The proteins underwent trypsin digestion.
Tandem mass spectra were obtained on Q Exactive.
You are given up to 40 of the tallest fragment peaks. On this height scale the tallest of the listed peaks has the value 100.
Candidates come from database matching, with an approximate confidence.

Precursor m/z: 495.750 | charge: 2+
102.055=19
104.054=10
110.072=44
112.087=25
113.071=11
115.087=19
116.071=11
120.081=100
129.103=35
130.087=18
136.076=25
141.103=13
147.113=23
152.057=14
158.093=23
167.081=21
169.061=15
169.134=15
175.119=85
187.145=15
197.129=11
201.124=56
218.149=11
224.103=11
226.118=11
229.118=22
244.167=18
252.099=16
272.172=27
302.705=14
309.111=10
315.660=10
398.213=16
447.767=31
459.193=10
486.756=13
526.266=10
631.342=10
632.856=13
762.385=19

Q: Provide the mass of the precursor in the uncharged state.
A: Mass (neutral) 989.485 Da, computed as (m/z − 1.00728) × 2.

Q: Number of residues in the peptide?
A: Residues: 9.

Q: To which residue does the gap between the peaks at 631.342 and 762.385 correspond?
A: The two peaks differ by 131.043; this matches methionine (M), residue mass 131.040.

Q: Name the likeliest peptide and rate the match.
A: VEMADNLAK (99%)

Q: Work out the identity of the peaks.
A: 201.124 = a2, 129.103 = y1-H2O, 147.113 = y1, 229.118 = b2, 102.055 = Imm-E, 762.385 = y7, 130.087 = y1-NH3, 218.149 = y2, 104.054 = Imm-M, 631.342 = y6

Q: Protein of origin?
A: Mitochondrial outer membrane protein porin (B7H23.070, P07144), residues 84 to 92.

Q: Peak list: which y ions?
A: y1, y2, y6 and y7.

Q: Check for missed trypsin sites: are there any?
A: Count: 0.

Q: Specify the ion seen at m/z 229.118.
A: It is b2 at m/z 229.118: the first 2 residues (VE), charge 1+.